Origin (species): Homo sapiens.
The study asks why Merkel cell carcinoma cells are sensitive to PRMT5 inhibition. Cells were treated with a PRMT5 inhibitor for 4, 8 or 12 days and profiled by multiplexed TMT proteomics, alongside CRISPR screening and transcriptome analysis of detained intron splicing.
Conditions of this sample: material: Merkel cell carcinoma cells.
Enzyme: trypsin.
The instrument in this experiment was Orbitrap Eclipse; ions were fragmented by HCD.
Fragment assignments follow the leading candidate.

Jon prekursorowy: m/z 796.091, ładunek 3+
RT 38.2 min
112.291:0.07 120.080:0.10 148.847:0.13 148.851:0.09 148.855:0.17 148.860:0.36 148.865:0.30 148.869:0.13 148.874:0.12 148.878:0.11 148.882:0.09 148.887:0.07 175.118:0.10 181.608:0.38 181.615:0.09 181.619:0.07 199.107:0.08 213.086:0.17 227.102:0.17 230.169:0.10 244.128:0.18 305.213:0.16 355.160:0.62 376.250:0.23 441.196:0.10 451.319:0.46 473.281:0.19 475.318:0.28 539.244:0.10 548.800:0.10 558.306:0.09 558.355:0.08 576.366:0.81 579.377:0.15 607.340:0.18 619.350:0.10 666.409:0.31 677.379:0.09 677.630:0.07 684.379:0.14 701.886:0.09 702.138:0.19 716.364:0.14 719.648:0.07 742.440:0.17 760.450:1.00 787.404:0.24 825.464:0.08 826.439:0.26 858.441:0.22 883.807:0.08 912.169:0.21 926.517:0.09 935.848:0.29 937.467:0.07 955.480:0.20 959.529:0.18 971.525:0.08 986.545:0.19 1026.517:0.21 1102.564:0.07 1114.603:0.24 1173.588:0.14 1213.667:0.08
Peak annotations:
120.080,Imm-F
199.107,int TP
227.102,int PE
305.213,whole tag
355.160,int PEQ
376.250,b1
451.319,y1
475.318,b2
539.244,int PSPEQ
558.355,b3-H2O
576.366,b3
579.377,y2
666.409,y3
742.440,b5-H2O
760.450,b5
826.439,y4
937.467,y5-H2O
955.480,y5
986.545,b7
1026.517,y6
1114.603,b8
1173.588,y7
1213.667,b9
Candidates, best first:
#1 (+304.21)-AVTPSPEQVFAEC(+57.02)SQK(+304.21) (99%)
PTMs: a TMTpro tag on the N-terminus, carbamidomethylation on C13 and a TMTpro tag on K16 | Intensity explained: 51% | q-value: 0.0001 | Protein's organism: Homo sapiens | Precursor neutral mass: 2385.251 Da | Order not shown by the fragments: P4-S5, P6-E7